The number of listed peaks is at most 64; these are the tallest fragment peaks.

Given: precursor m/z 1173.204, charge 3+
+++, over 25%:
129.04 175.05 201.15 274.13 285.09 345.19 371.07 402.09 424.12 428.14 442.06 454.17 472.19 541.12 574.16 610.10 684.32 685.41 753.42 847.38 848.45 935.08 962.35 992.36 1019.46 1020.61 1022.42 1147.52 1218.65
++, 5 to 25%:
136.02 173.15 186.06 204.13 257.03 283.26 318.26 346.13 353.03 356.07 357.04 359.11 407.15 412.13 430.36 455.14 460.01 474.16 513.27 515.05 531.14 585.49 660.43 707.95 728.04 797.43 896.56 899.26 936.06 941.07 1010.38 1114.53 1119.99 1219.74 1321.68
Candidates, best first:
1. AEGSDVANAVLDGADCIMLS[Phospho]GETAKGDYPLEAVR (weak, 60%)
2. AEGS[Phospho]DVANAVLDGADCIMLSGETAKGDYPLEAVR (very weak, 30%)
The fragments leave the site open.
From protein: Pyruvate kinase PKM (Pkm, P11980); Neutral mass: 3516.590 Da
Fragment ions under the best match:
ion	m/z
y_9	1019.46
y_6	684.32
y_3	345.19
y_7	847.38
y_10	1147.52
y_1	175.05
b_5-H2O	442.06
y_11	1218.65
y_7++	424.12
y_9 iso1	1020.61
y_8	962.35
y_14++	753.42
y_2	274.13
y_6 iso1	685.41
y_10++	574.16
b_2	201.15
y_2-NH3	257.03
y_4	474.16
a_12	1114.53
y_11 iso1	1219.74
a_6	531.14
y_12++	660.43
b_5	460.01
imm(Y)	136.02
b_11-NH3	1010.38

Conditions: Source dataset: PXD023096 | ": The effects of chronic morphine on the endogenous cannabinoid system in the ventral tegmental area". Origin (species): Rattus norvegicus. Experimental condition: strain: Sprague Dawley; material: ventral tegmental area tissue; extract: RIPA lysate, SDS-PAGE in-gel trypsin digest. The data come from Orbitrap Fusion Lumos. Fragment tolerance: 0.5 m/z.